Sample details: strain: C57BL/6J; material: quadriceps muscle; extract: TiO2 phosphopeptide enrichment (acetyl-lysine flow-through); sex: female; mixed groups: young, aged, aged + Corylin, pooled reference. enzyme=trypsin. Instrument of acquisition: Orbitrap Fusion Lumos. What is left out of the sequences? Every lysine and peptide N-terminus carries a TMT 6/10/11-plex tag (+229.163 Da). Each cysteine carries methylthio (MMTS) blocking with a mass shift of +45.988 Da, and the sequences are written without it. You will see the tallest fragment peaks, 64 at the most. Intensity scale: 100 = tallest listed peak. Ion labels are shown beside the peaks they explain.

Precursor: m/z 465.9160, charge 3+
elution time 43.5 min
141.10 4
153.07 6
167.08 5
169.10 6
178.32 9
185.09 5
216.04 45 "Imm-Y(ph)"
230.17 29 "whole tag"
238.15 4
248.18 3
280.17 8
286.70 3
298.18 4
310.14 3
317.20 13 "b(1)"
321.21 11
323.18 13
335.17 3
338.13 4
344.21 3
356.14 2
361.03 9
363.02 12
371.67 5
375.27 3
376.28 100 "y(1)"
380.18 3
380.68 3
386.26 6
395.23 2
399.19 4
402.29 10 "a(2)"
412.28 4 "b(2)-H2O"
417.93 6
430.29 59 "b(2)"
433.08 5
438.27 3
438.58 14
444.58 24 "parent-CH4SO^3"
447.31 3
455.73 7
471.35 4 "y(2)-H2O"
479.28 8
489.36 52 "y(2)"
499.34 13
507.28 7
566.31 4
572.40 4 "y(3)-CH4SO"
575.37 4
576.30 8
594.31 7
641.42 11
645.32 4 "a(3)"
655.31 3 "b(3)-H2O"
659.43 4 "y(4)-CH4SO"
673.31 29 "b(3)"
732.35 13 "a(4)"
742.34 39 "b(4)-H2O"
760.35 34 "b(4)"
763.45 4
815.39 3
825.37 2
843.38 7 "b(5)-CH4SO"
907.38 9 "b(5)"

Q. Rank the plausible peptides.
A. SLY[Phospho]SM[Oxidation]IK
Posterior probability: 99%
Lower-ranked matches: none close

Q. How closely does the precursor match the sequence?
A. The expected m/z is 465.9168, making the error -1.8 ppm.

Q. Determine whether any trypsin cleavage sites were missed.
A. Zero missed sites.

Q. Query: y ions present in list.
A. y1 and y2.

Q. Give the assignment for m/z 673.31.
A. m/z 673.31 is assigned as b(3), that is, the first 3 residues (SLY), charge 1+.